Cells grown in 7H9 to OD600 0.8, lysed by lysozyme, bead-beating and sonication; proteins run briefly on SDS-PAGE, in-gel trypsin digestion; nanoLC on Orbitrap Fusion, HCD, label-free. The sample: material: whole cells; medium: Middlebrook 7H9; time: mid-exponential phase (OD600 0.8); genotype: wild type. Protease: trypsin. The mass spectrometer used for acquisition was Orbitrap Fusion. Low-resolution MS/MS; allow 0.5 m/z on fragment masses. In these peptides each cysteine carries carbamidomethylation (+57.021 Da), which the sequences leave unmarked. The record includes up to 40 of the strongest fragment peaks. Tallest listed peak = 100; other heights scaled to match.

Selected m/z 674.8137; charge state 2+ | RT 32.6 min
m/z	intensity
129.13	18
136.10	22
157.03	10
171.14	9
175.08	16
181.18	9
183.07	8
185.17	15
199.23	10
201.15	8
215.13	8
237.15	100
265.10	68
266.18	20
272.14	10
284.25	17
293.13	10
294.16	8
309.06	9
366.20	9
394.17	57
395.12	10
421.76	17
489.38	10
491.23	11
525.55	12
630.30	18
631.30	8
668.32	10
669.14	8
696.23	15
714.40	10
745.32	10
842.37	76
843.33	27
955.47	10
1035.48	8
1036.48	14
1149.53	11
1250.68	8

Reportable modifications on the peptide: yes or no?
No modifications to list.

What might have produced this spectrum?
TYEIPDSMQHK (confidence 99%)

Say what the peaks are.
237.15: a2, 842.37: y7, 265.10: b2, 394.17: b3, 843.33: y7 iso1, 136.10: imm Y, 129.13: y1-H2O, 630.30: y5, 284.25: y2, 421.76: y7²⁺, 955.47: y8, 745.32: y6, 395.12: b3 iso1, 489.38: b4-H2O, 366.20: a3, 631.30: y5 iso1

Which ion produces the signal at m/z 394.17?
The ion b3 accounts for m/z 394.17: the first 3 residues (TYE), charge 1+.

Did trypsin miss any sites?
No site was missed.

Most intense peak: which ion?
m/z 237.15: a2, the first 2 residues (TY), charge 1+, minus CO.

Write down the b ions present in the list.
b2 and b3.